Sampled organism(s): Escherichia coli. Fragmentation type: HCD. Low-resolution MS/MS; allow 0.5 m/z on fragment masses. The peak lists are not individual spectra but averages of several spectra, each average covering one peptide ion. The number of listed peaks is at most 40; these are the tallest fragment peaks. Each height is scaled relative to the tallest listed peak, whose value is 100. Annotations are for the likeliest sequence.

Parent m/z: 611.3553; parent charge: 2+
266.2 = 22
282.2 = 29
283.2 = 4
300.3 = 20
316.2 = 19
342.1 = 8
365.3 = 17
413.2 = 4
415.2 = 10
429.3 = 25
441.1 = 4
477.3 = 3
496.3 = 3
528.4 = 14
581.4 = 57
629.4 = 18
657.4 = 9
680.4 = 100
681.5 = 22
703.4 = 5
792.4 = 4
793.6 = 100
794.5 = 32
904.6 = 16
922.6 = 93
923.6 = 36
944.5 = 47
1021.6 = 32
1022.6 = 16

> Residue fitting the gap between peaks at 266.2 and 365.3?
Measured gap 99.1 versus residue mass 99.1: a match to valine (V).

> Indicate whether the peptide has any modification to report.
Yes, list a heavy SILAC label on L10.

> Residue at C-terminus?
Lysine, symbol K.

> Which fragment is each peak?
266.2: y2; 365.3: y3; 581.4: y5; 680.4: y6; 793.6: y7; 922.6: y8; 1021.6: y9; 300.3: b3; 429.3: b4; 477.3: y4-NH3; 904.6: y8-H2O; 282.2: b3-H2O; 681.5: y6 iso1; 794.5: y7 iso1; 923.6: y8 iso1; 1022.6: y9 iso1

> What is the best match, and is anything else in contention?
EAVEIVSEVL[+6.0201]K
Confidence: confident
Runners-up: nothing close

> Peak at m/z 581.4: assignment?
m/z 581.4 is due to y5, that is, the last 5 residues (SEVLK), charge 1+.

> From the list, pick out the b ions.
b3 and b4.

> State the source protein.
Phosphoglucomutase (pgm, P36938), residues 534 to 544.